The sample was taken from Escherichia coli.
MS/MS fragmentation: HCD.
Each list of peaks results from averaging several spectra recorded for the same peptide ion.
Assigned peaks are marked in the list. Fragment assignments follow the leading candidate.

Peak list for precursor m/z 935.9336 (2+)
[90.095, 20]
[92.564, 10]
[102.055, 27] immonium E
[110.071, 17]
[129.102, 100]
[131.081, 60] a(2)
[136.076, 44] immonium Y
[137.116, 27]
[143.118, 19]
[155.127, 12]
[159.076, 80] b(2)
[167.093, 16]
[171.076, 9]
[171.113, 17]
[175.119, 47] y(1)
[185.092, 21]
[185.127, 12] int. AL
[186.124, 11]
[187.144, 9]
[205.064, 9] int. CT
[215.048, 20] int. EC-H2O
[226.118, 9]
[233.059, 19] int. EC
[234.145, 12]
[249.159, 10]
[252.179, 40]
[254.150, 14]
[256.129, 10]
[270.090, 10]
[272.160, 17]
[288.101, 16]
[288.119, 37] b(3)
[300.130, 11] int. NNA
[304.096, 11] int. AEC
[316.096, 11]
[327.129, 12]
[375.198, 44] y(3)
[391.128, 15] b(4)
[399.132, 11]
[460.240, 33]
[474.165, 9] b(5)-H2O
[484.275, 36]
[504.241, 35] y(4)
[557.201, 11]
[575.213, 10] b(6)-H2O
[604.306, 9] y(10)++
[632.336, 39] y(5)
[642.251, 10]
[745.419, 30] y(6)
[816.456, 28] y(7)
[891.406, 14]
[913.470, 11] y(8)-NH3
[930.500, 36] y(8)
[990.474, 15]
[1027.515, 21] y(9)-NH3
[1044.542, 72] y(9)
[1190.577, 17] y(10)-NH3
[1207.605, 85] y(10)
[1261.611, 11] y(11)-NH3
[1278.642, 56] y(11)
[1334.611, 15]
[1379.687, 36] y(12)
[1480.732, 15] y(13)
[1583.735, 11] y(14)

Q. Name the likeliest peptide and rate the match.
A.
  SAECTTAYNNALKEAER - near certain

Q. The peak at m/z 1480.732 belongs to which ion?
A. The annotation at m/z 1480.732 is y(13), which stands for the last 13 residues (TTAYNNALKEAER), charge 1+.

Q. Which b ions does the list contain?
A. b2, b3 and b4.

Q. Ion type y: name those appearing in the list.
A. y1, y3, y4, y5, y6, y7, y8, y9, y10, y11, y12, y13 and y14.

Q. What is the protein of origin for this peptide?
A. UPF0441 protein YgiB (ygiB, P0ADT2), residues 61 to 77.